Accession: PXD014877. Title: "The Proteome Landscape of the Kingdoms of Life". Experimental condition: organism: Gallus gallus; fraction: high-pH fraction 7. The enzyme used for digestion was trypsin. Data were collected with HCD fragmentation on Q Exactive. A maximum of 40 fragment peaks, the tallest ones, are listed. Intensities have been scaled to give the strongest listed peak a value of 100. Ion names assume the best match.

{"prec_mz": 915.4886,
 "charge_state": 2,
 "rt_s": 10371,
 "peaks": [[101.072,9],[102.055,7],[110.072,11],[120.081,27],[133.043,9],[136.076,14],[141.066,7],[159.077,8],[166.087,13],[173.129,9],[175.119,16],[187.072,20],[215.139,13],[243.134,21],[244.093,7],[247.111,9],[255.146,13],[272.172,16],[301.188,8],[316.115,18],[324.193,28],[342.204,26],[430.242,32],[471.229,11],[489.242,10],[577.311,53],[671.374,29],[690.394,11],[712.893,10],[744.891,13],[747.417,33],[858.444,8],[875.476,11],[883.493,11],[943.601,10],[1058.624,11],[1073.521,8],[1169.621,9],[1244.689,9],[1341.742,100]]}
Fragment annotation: {"101.072": "Imm-Q", "102.055": "a1", "159.077": "internal GE-CO", "175.119": "y1", "187.072": "internal GE", "215.139": "a2", "243.134": "b2", "247.111": "internal VM(+15.99)", "324.193": "b3-H2O", "342.204": "b3", "471.229": "b4-H2O", "489.242": "b4", "671.374": "y12 2+", "712.893": "y13-CH4SO 2+", "744.891": "y13 2+", "883.493": "parent-CH4SO 2+", "943.601": "y8", "1058.624": "y9", "1244.689": "y11", "1341.742": "y12"}
Top hit: ELVM(+15.99)PGEDTSLQLLLR (90%)
Modifications: oxidation on M4 | Mass error: +1.2 ppm | Explained intensity: 54% | Cleavages seen: 7 of 15 | Source protein: Elongation factor Tu (TUFM, A0A1X9WEL5) | Measured neutral mass: 1828.963 Da | Residues the ladder does not order: E1-L2, G6-E7, T9-L15